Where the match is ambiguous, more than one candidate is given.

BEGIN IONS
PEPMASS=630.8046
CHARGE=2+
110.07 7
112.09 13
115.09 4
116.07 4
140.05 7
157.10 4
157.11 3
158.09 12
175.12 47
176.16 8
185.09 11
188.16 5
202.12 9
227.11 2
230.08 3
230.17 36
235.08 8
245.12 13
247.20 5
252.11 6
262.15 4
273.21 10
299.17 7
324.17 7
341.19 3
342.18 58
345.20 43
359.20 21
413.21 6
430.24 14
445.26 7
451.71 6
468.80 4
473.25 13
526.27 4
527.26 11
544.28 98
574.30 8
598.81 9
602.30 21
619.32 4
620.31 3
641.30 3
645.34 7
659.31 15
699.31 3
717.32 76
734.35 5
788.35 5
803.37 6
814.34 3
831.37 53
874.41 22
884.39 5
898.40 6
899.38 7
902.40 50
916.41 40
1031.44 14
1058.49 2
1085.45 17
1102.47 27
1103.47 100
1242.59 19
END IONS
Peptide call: (+229.16)-DQEDNAPSR
Match confidence: confident
Formula: C47[13C]4H82N15[15N]O21 | Theoretical neutral mass: 1259.5945 Da | Mass error: +0.1 ppm | Bonds covered: 8 of 8 | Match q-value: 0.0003 | Measured neutral mass: 1259.595 Da | Order not fixed by the main ion series: none
Annotation:
- 175.12: y1
- 262.15: y2
- 359.20: y3
- 430.24: y4
- 544.28: y5
- 659.31: y6
- 788.35: y7
- 916.41: y8
- 345.20: b1
- 473.25: b2
- 602.30: b3
- 717.32: b4
- 831.37: b5
- 902.40: b6
- 157.11: y1-H2O
- 158.09: y1-NH3
- 245.12: y2-NH3
- 341.19: y3-H2O
- 342.18: y3-NH3
- 413.21: y4-NH3
- 526.27: y5-H2O
- 527.26: y5-NH3
- 641.30: y6-H2O
- 898.40: y8-H2O
- 899.38: y8-NH3
- 699.31: b4-H2O
- 814.34: b5-NH3
- 884.39: b6-H2O
- 445.26: a2
- 574.30: a3
- 803.37: a5
- 874.41: a6
- 157.10: internal-PS-CO
- 185.09: internal-PS
- 230.08: internal-DN
- 112.09: imm. R-NH3
- 230.17: intact tag

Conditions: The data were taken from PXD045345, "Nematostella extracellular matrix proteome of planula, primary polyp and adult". The origin of the sample is Nematostella vectensis. Recorded for this sample: material: decellularized mesoglea (extracellular matrix). For digestion, trypsin was used. Analysis was carried out on Q Exactive.